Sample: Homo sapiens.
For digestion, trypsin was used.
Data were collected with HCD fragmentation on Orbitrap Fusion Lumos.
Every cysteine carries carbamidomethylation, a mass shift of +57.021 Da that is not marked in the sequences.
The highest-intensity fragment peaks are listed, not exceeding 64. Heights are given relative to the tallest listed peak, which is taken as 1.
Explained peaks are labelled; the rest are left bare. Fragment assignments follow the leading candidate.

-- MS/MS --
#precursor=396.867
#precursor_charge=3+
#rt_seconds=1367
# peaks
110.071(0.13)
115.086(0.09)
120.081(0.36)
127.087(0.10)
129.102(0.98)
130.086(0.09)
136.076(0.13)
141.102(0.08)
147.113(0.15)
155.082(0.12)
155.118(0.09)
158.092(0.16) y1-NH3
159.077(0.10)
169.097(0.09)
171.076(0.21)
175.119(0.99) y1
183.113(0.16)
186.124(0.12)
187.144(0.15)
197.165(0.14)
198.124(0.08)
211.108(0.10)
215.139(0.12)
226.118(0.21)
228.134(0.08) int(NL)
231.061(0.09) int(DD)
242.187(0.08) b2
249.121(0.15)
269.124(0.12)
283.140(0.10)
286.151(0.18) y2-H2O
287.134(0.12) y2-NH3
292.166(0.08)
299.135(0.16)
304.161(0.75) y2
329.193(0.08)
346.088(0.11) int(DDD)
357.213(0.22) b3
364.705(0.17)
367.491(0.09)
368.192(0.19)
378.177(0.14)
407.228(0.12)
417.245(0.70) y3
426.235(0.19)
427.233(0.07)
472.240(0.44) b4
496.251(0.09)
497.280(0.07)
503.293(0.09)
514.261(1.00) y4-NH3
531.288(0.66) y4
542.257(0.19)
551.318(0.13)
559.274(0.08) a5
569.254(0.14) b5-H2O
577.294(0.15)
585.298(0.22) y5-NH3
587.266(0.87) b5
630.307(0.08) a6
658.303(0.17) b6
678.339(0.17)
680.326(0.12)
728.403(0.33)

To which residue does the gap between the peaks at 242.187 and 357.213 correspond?
Measured gap 115.026 versus residue mass 115.027: a match to aspartate (D).

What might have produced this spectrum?
KIDDDANLER 0.99

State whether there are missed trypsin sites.
1 in total, after K1.

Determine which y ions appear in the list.
y1, y2, y3 and y4.

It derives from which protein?
All-trans-retinol dehydrogenase [NAD(+)] ADH4 (ADH4, P08319), residues 165 to 174.